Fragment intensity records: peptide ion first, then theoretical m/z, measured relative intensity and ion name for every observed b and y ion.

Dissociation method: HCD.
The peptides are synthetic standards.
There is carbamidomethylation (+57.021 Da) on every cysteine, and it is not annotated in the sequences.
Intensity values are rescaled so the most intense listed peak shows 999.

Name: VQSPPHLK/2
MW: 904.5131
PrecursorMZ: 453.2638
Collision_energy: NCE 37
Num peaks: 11
147.1128 165 y1
228.1343 650 b2
260.1969 190 y2
296.1843 169 y5^2+
315.1663 75 b3
339.7003 16 y6^2+
397.2558 391 y3
494.3085 815 y4
591.3613 999 y5
678.3933 776 y6
806.4519 43 y7

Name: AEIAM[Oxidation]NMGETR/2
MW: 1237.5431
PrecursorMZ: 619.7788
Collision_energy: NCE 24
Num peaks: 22
175.1190 43 y1
201.0870 549 b2
276.1666 156 y2
314.1711 397 b3
385.2082 255 b4
405.2092 43 y3
427.6784 110 y7^2+
462.2307 252 y4
463.1969 169 y8^2+
519.7390 850 y9^2+
532.2436 50 b5
584.2603 51 y10^2+
593.2712 80 y5
646.2865 23 b6
707.3141 207 y6
777.3270 64 b7
834.3484 6 b8
854.3495 625 y7
925.3866 999 y8
963.3911 30 b9
1038.4707 273 y9
1064.4387 10 b10

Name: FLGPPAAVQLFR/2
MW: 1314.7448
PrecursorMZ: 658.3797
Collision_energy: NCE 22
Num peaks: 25
175.1190 24 y1
261.1598 204 b2
318.1812 67 b3
322.1874 37 y2
415.2340 26 b4
435.2714 24 y3
451.2664 28 y8^2+
499.7927 775 y9^2+
512.2867 13 b5
528.3035 999 y10^2+
563.3300 51 y4
583.3239 28 b6
584.8455 75 y11^2+
654.3610 23 b7
662.3984 74 y5
733.4355 62 y6
753.4294 26 b8
804.4727 26 y7
881.4880 16 b9
901.5254 238 y8
994.5720 10 b10
998.5782 76 y9
1055.5996 449 y10
1141.6405 12 b11
1168.6837 7 y11

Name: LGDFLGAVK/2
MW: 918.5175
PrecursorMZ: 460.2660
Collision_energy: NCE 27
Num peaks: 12
147.1128 94 y1
171.1128 197 b2
244.1656 15 y5^2+
246.1812 46 y2
286.1397 132 b3
317.2183 27 y3
374.2398 155 y4
433.2082 23 b4
487.3239 153 y5
634.3923 158 y6
749.4192 413 y7
806.4407 999 y8

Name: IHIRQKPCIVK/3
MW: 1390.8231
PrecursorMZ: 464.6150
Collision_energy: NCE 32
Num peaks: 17
147.1128 500 y1
246.1812 148 y2
251.1503 683 b2
308.6780 80 y5^2+
359.2653 54 y3
364.2343 56 b3
388.7481 88 b6^2+
514.8053 118 y8^2+
517.2899 593 b8^2+
519.2960 41 y4
520.3354 37 b4
571.3474 999 y9^2+
573.8318 196 b9^2+
616.3487 338 y5
623.3661 129 b10^2+
639.8768 880 y10^2+
776.4890 131 b6